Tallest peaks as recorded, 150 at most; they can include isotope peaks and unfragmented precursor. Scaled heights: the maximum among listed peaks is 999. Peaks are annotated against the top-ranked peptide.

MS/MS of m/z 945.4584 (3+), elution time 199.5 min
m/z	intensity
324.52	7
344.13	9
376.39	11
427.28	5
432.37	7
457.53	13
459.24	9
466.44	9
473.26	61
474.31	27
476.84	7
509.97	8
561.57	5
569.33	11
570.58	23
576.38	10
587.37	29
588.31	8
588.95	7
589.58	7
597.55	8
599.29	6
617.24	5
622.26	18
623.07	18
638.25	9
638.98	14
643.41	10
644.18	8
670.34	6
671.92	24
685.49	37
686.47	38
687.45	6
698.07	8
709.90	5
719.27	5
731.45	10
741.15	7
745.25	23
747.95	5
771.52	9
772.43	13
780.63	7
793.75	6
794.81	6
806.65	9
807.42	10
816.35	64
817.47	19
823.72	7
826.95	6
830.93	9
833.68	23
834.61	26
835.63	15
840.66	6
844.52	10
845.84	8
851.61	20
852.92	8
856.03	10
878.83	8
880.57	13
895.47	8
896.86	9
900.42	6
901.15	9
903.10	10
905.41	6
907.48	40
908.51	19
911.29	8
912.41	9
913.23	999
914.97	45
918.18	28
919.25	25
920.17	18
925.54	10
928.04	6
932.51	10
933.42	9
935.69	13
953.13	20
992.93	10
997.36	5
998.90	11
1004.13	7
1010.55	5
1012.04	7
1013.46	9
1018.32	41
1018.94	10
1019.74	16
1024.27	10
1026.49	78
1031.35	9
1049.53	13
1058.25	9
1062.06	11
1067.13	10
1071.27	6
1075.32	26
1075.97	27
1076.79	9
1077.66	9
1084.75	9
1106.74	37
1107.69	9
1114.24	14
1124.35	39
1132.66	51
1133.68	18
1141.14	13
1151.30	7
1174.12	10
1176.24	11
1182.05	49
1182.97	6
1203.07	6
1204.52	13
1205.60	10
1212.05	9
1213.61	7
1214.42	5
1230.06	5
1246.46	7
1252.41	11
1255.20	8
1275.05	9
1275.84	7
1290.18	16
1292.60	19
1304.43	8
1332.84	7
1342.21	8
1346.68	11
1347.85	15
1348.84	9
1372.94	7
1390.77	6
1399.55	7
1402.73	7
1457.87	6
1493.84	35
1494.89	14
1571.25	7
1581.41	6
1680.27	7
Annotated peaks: y2 +PK(+229.16) 473.26, y3 +N 587.37, y4 +V 686.47, y5 +F 833.68, y10^2+ 745.25, b4 685.49, b11 1493.84, y8-H3PO4 1106.74, b18-H3PO4^2+ 1132.66, parent-H3PO4^3+ 913.23, y2 iso1 474.31, y3 iso1 588.31, y4 iso1 687.45, y8-H3PO4 iso1 1107.69, b11 iso1 1494.89
Ranking:
1. (+229.16)-NLIDSMDQEAFHGFS(+79.97)FVNPK(+229.16): 99%
Monoisotopic mass: 2833.3552 Da
Share of listed intensity explained: 46%
Protein match: Protein kinase C delta type (Prkcd, P28867)
Location: 648-667
Protein's organism: Mus musculus
Measured neutral mass: 2833.353 Da

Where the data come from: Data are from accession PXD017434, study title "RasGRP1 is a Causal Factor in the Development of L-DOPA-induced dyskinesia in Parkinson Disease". The analysed material came from Mus musculus. The sample: material: striatum; treatment: L-DOPA; extract: phosphopeptide enrichment (Fe-NTA). Enzyme: trypsin. Peptides were fragmented with CID and the spectra were recorded on Orbitrap Fusion. Fragment tolerance: 0.5 m/z.